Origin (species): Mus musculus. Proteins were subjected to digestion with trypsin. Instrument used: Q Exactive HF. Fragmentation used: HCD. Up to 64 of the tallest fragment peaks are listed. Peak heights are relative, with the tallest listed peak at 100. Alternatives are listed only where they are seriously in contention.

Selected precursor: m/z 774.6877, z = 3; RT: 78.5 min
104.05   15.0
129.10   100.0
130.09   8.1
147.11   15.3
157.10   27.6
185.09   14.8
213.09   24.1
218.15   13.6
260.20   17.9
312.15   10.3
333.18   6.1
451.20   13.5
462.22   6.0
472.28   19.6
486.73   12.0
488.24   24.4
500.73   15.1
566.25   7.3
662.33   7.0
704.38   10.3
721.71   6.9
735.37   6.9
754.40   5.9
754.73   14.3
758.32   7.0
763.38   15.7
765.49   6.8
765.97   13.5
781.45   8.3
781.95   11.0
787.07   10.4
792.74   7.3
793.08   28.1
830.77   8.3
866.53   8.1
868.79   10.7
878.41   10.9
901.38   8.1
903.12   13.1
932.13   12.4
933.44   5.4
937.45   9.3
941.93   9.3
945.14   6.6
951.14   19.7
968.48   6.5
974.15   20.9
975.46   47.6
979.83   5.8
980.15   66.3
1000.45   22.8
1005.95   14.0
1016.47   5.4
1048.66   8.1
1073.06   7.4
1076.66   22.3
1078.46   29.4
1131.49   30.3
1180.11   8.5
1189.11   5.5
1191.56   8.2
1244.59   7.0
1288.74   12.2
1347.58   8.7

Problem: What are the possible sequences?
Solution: DPVQCSRDVMICPDTSLEDAK, high

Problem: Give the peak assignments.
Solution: 104.05: immonium M; 129.10: y1-H2O; 130.09: y1-NH3; 147.11: y1; 185.09: a2; 213.09: b2; 218.15: y2; 312.15: b3; 333.18: y3; 451.20: b8^2+; 462.22: y4; 488.24: y9^2+; 500.73: b9^2+; 566.25: b10^2+; 662.33: y6; 763.38: y7; 878.41: y8; 901.38: b8; 941.93: y17^2+; 975.46: y9; 1000.45: b9; 1005.95: y18^2+; 1078.46: y10; 1131.49: b10; 1191.56: y11; 1347.58: b12